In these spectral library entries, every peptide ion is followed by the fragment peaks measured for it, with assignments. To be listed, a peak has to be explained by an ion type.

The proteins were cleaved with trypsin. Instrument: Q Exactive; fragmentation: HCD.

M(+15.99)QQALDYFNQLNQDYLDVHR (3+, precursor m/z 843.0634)
peak 110.071 / 0.125 <imm H>
peak 120.081 / 0.947 <imm F>
peak 136.075 / 0.672 <imm Y>
peak 175.119 / 0.710 <y1>
peak 200.102 / 0.089 <int. QA>
peak 212.102 / 0.203 <b2-64>
peak 243.108 / 0.356 <int. NQ>
peak 251.102 / 0.123 <int. DY-28>
peak 259.074 / 0.208 <b2-17>
peak 262.118 / 0.261 <int. FN>
peak 276.101 / 0.695 <b2>
peak 279.096 / 0.093 <int. DY>
peak 283.143 / 0.102 <int. YF-28>
peak 300.155 / 0.118 <int. ALD>
peak 311.136 / 0.120 <int. YF>
peak 312.177 / 0.522 <y2>
peak 340.161 / 0.170 <b3-64>
peak 358.136 / 0.098 <int. NQD>
peak 390.176 / 0.112 <int. FNQ>
peak 404.159 / 0.442 <b3>
peak 411.246 / 0.728 <y3>
peak 475.196 / 0.393 <b4>
peak 526.272 / 0.523 <y4>
peak 588.280 / 0.204 <b5>
peak 639.360 / 0.304 <y5>
peak 686.286 / 0.077 <b6-17>
peak 703.307 / 0.420 <b6>
peak 802.417 / 0.724 <y6>
peak 848.359 / 0.091 <b7-18>
peak 849.350 / 0.111 <b7-17>
peak 866.368 / 0.371 <b7>
peak 900.414 / 0.092 <y7-17>
peak 917.447 / 0.547 <y7>
peak 1013.431 / 0.095 <b8>
peak 1028.483 / 0.193 <y8-17>
peak 1045.504 / 0.440 <y8>
peak 1142.519 / 0.171 <y9-17>
peak 1159.546 / 1.000 <y9>
peak 1272.628 / 0.420 <y10>
peak 1383.654 / 0.098 <y11-17>
peak 1400.686 / 0.083 <y11>
Probability correct: 99%

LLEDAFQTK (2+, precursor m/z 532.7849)
peak 120.081 / 0.240 <imm F>
peak 129.102 / 0.198 <y1-18>
peak 130.086 / 0.057 <y1-17>
peak 147.112 / 0.108 <y1>
peak 191.117 / 0.034 <int. AF-28>
peak 199.180 / 1.000 <a2>
peak 212.102 / 0.038 <int. QT-18>
peak 215.139 / 0.432 <int. LE-28>
peak 219.112 / 0.035 <int. AF>
peak 225.122 / 0.049 <int. LE-18>
peak 227.175 / 0.262 <b2>
peak 230.112 / 0.038 <int. QT>
peak 230.149 / 0.043 <y2-18>
peak 243.133 / 0.206 <int. LE>
peak 248.159 / 0.136 <y2>
peak 276.131 / 0.073 <int. FQ>
peak 316.113 / 0.107 <int. EDA>
peak 334.137 / 0.041 <int. DAF>
peak 358.207 / 0.101 <y3-18>
peak 359.191 / 0.122 <y3-17>
peak 376.217 / 0.120 <y3>
peak 463.178 / 0.061 <int. EDAF>
peak 523.287 / 0.135 <y4>
peak 594.324 / 0.183 <y5>
peak 709.349 / 0.216 <y6>
peak 820.379 / 0.137 <y7-18>
peak 838.392 / 0.464 <y7>
peak 951.467 / 0.117 <y8>
Probability correct: 99%

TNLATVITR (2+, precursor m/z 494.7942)
peak 112.087 / 0.074 <imm R-17>
peak 158.092 / 0.275 <y1-17>
peak 175.119 / 0.604 <y1>
peak 199.071 / 0.153 <b2-17>
peak 216.097 / 1.000 <b2>
peak 276.166 / 0.110 <y2>
peak 329.183 / 0.151 <b3>
peak 389.250 / 0.171 <y3>
peak 488.319 / 0.222 <y4>
peak 589.366 / 0.694 <y5>
peak 660.403 / 0.766 <y6>
peak 773.485 / 0.458 <y7>
Probability correct: 99%

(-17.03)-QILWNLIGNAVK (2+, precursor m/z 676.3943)
peak 129.102 / 0.222 <y1-18>
peak 147.113 / 0.189 <y1>
peak 159.092 / 1.000 <imm W>
peak 301.130 / 0.253 <int. WN>
peak 317.214 / 0.124 <y3>
peak 488.282 / 0.388 <y5>
peak 524.286 / 0.127 <b4>
peak 601.368 / 0.346 <y6>
peak 714.450 / 0.184 <y7>
peak 751.412 / 0.114 <b6>
peak 828.482 / 0.281 <y8>
Probability correct: 99%

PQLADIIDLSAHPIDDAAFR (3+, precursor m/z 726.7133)
peak 110.071 / 0.460 <imm H>
peak 120.081 / 0.140 <imm F>
peak 173.128 / 0.055 <int. LS-28>
peak 175.119 / 0.172 <y1>
peak 198.123 / 0.170 <a2>
peak 201.123 / 0.095 <int. LS>
peak 226.118 / 0.905 <b2>
peak 229.118 / 0.085 <int. DI>
peak 300.154 / 0.198 <int. LAD>
peak 339.203 / 0.159 <b3>
peak 342.202 / 0.072 <int. DII>
peak 410.237 / 0.058 <b4>
peak 413.238 / 0.086 <int. LADI>
peak 452.729 / 0.076 <y8^2+>
peak 464.261 / 0.299 <y4>
peak 508.240 / 0.039 <b5-17>
peak 512.250 / 0.080 <y9-18^2+>
peak 521.258 / 0.063 <y9^2+>
peak 525.267 / 0.132 <b5>
peak 579.290 / 0.171 <y5>
peak 638.349 / 0.046 <b6>
peak 656.834 / 0.095 <y12^2+>
peak 694.312 / 0.058 <y6>
peak 714.343 / 0.060 <y13^2+>
peak 751.425 / 0.052 <b7>
peak 770.885 / 0.104 <y14^2+>
peak 807.390 / 0.047 <y7>
peak 827.433 / 0.060 <y15^2+>
peak 866.458 / 0.044 <b8>
peak 884.939 / 0.056 <y16^2+>
peak 904.450 / 1.000 <y8>
peak 911.459 / 0.071 <y17-18^2+>
peak 920.461 / 0.112 <y17^2+>
peak 976.996 / 0.127 <y18^2+>
peak 1041.514 / 0.230 <y9>
peak 1049.546 / 0.051 <b10-17>
peak 1112.534 / 0.107 <y10>
peak 1199.575 / 0.173 <y11>
peak 1312.671 / 0.067 <y12>
peak 1427.670 / 0.102 <y13>
peak 1540.759 / 0.049 <y14>
Probability correct: 99%

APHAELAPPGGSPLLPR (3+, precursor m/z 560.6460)
peak 110.071 / 0.233 <imm H>
peak 175.119 / 0.185 <y1>
peak 255.143 / 0.150 <y2-17>
peak 272.170 / 0.185 <y2>
peak 298.201 / 0.221 <y5^2+>
peak 385.255 / 0.186 <y3>
peak 394.207 / 0.135 <b8^2+>
peak 447.262 / 0.354 <y9^2+>
peak 495.789 / 0.634 <y10^2+>
peak 498.340 / 0.170 <y4>
peak 506.234 / 0.145 <b5>
peak 595.392 / 0.523 <y5>
peak 619.320 / 0.339 <b6>
peak 662.363 / 0.197 <a7>
peak 690.356 / 0.677 <b7>
peak 739.440 / 0.166 <y7>
peak 796.467 / 0.500 <y8>
peak 893.519 / 1.000 <y9>
Probability correct: 99%